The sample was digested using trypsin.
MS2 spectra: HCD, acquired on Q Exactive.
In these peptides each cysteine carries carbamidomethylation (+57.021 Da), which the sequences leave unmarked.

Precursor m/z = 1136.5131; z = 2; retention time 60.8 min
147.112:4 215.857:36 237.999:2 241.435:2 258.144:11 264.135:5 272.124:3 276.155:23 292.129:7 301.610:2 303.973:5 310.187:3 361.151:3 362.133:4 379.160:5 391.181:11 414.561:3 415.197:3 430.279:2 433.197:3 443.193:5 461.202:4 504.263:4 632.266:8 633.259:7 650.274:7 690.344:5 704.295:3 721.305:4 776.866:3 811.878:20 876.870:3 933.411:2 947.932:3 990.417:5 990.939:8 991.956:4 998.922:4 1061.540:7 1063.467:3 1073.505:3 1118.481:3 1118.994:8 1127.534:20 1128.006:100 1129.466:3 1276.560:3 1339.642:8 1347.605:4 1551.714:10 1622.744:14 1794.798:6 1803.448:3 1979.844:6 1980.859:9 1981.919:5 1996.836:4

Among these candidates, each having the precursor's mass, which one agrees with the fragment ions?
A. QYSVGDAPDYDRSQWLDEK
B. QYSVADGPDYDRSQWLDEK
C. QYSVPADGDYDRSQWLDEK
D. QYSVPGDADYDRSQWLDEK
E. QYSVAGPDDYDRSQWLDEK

Option A: QYSVGDAPDYDRSQWLDEK.

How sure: 99%
Ion assignments: 1128.006 (parent-NH3 2+), 276.155 (y2), 811.878 (y13 2+), 1622.744 (y13), 391.181 (y3), 258.144 (y2-H2O), 1551.714 (y12), 1980.859 (y17), 632.266 (b6-H2O), 990.939 (y17 2+), 1339.642 (y10), 1061.540 (y8), 633.259 (b6-NH3), 650.274 (b6), 292.129 (b2), 1794.798 (y15), 1979.844 (b17-NH3), 690.344 (y5), 379.160 (b3), 990.417 (b17-NH3 2+), 264.135 (a2), 461.202 (b4-NH3), 1996.836 (b17), 504.263 (y4), 721.305 (b7), 998.922 (b17 2+), 147.112 (y1), 362.133 (b3-NH3), 415.197 (internal WLD), 361.151 (b3-H2O), 704.295 (b7-NH3), 272.124 (internal VGD), 1063.467 (b18 2+), 933.411 (b9)